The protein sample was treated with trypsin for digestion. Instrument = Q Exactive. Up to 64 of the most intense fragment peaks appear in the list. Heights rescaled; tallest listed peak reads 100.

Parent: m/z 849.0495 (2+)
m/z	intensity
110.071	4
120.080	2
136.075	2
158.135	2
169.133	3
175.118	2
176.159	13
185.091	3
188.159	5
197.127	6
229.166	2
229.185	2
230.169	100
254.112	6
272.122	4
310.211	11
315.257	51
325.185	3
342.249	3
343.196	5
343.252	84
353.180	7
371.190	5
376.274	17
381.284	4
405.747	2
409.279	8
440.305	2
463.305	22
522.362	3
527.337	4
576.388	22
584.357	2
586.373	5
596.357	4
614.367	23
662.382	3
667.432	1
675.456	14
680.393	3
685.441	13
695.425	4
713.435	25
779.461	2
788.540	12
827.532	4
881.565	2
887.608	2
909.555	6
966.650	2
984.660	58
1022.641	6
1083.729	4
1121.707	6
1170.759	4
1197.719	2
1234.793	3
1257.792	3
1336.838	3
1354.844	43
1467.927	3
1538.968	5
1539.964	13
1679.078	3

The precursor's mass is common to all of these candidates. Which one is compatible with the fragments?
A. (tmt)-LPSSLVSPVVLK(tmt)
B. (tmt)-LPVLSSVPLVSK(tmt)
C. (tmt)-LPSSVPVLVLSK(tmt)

Option C: (tmt)-LPSSVPVLVLSK(tmt). Matched b and y ions by option: 9 for A, 9 for B and 20 for C.

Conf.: 0.99
Interpreted peaks:
internal VP-CO 169.13
internal PS 185.09
internal VP 197.13
tag ion 230.17
internal PSS-H2O 254.11
internal PSS 272.12
internal PVL 310.21
a1+ 315.26
b1+ 343.25
internal PSSV 371.19
y1+ 376.27
internal VPVL 409.28
b2+ 440.31
y2+ 463.31
internal PVLVL 522.36
b3+ 527.34
y3+ 576.39
a4+ 586.37
b4-H2O+ 596.36
b4+ 614.37
y4+ 675.46
a5+ 685.44
b5-H2O+ 695.43
b5+ 713.44
y5+ 788.54
a7+ 881.57
y6+ 887.61
b7+ 909.56
y7-H2O+ 966.65
y7+ 984.66
b8+ 1022.64
y8+ 1083.73
b9+ 1121.71
y9+ 1170.76
b10+ 1234.79
y10+ 1257.79
y11-H2O+ 1336.84
y11+ 1354.84